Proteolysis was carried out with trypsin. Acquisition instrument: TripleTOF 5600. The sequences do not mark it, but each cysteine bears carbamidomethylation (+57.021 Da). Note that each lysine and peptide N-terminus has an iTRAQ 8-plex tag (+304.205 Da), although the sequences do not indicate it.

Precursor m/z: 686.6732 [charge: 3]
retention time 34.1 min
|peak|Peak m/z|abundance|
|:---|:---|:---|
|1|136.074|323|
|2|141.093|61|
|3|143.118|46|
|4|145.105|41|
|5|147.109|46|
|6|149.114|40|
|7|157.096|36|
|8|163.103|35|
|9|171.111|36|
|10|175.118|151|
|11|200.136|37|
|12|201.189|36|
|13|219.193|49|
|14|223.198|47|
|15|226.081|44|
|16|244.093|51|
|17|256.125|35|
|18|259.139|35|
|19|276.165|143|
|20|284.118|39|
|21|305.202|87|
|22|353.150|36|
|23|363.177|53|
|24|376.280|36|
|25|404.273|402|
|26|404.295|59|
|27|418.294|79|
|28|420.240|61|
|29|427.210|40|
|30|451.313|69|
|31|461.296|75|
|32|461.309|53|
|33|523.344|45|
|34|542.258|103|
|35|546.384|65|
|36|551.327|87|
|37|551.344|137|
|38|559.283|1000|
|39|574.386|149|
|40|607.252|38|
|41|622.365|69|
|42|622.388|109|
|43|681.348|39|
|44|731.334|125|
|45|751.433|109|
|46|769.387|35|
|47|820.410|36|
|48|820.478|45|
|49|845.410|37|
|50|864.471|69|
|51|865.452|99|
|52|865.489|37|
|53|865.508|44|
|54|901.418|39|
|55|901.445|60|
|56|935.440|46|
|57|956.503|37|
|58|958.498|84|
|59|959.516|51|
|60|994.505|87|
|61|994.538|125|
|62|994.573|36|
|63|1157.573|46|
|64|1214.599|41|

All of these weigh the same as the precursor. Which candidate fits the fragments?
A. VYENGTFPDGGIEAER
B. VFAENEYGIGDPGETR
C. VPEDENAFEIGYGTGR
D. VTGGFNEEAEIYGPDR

Answer: B
The matched b and y ions number 1 for A, 12 for B, 1 for C and 1 for D.

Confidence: 99%
Assignments: 175.118: y1; 276.165: y2; 559.283: y5; 731.334: y7; 901.445: y9; 551.344: b2; 622.388: b3; 751.433: b4; 865.489: b5; 994.505: b6; 1157.573: b7; 1214.599: b8; 259.139: y2-NH3; 542.258: y5-NH3; 376.280: a1; 143.118: GI-CO internal; 171.111: GI internal; 226.081: EN-H2O internal; 244.093: EN internal; 136.074: Imm-Y